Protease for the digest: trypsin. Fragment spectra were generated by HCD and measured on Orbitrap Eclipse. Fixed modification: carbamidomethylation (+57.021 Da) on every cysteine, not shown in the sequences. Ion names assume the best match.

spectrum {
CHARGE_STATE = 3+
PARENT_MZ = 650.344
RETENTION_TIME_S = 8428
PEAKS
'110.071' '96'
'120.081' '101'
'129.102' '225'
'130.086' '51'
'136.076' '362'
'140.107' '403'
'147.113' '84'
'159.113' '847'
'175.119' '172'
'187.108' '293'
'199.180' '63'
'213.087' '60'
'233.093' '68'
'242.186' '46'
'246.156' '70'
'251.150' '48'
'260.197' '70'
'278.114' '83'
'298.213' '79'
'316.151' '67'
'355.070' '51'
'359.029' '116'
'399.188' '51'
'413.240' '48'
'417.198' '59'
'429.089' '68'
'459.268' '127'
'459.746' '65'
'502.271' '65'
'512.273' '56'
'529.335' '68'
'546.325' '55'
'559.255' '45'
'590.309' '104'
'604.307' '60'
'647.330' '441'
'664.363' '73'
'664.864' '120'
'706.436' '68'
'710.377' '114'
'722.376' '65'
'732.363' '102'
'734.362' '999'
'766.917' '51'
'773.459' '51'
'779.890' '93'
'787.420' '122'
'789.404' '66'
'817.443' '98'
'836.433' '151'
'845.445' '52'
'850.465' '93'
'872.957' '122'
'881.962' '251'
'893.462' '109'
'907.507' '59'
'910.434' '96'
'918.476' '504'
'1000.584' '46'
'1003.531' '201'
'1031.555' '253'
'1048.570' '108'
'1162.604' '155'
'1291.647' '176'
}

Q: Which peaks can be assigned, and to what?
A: a2 = 159.113, y1 = 175.119, b2 = 187.108, internal LK = 242.186, y2 = 246.156, internal IK[Propionyl] = 298.213, b3 = 316.151, b4-18 = 399.188, b4 = 417.198, y4 = 459.268, y8^2 = 459.746, internal LKEM = 502.271, b5-18 = 512.273, y5 = 590.309, y6 = 647.330, y12^2 = 710.377, y7 = 734.362, y13^2 = 766.917, b7 = 787.420, y14^2 = 817.443, y15-18^2 = 872.957, y15^2 = 881.962, y10 = 1162.604, y11 = 1291.647

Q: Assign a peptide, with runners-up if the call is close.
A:
1) SVETLKEMIK[Propionyl]SGMNVAR (0.90)

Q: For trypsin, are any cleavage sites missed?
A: 1 skipped, after K6.